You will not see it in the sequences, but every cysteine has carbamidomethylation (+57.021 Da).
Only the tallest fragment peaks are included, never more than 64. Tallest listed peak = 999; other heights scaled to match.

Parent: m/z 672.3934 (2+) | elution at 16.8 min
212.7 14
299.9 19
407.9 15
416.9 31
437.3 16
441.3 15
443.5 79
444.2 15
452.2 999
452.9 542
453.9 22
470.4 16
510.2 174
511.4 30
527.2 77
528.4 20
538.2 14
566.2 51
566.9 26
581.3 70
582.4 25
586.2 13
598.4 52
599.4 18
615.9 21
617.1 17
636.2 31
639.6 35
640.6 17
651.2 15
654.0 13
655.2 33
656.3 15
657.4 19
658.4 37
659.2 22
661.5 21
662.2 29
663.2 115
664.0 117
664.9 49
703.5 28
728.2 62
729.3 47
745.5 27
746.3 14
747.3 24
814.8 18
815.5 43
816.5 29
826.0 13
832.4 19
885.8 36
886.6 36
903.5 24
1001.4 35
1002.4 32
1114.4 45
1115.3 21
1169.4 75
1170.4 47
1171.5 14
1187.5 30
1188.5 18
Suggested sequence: IVLDASFAPVRR (confidence 99%)
Calculated monoisotopic mass: 1342.7721 Da
Mass error: +0.1 ppm
Bond coverage: 8 of 11
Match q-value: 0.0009
Source protein: DNA-directed RNA polymerase subunit alpha (rpoA, B2UEJ3)
Location: 167-178
Order not fixed by the main ion series: L3-D4, P9-R11
Assignments: y4 (527.2) | y5 (598.4) | y6 (745.5) | y7++ (416.9) | y8 (903.5) | y8++ (452.2) | y10++ (566.2) | y11++ (615.9) | b11 (1169.4) | y7-NH3 (815.5) | y9-NH3 (1001.4) | y4-NH3 or y9++ (510.2) | precursor-H2O++ (663.2) | y4 isotope (528.4) | y7-NH3 isotope (816.5) | b11 isotope (1170.4)

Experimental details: Digestion enzyme: trypsin. Acquired on LTQ Orbitrap. Low-resolution MS/MS; allow 0.5 m/z on fragment masses.